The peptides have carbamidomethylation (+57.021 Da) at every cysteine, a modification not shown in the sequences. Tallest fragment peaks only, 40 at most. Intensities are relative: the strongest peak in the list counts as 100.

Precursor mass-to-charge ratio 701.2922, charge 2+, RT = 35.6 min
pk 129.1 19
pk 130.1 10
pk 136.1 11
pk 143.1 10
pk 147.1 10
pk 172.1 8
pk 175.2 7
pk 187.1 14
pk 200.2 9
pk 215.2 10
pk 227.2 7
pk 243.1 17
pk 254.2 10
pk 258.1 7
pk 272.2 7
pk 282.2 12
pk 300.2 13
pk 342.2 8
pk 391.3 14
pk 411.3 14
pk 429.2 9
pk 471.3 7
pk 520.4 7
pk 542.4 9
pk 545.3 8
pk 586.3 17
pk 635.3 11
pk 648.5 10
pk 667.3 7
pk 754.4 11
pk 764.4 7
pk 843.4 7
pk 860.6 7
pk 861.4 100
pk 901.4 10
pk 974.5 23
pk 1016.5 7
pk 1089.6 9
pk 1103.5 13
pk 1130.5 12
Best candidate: DGVNDFSCSCIK - high
Calculated mass: 1400.5701 Da
Explained intensity: 22%
Bond coverage: 6 of 11
Protein match: EGF-like domain-containing protein (A0A913YL76)
Observed mass: 1400.570 Da
Order taken from the database: D1-V3, C8-I11
What each peak is:
m/z 129.1: y1-18
m/z 147.1: y1
m/z 243.1: y2-17
m/z 254.2: b3-18
m/z 272.2: b3
m/z 667.3: y5
m/z 754.4: y6
m/z 901.4: y7
m/z 1016.5: y8
m/z 1130.5: y9

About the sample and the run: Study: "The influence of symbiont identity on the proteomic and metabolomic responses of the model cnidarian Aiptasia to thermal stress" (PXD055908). Sample from Exaiptasia diaphana. The sample: material: host tissue fraction (symbionts removed). Digestion protease: trypsin. Instrument used: Orbitrap Fusion Lumos. Fragmentation used: HCD. MS2 resolution: low (0.5 m/z tolerance).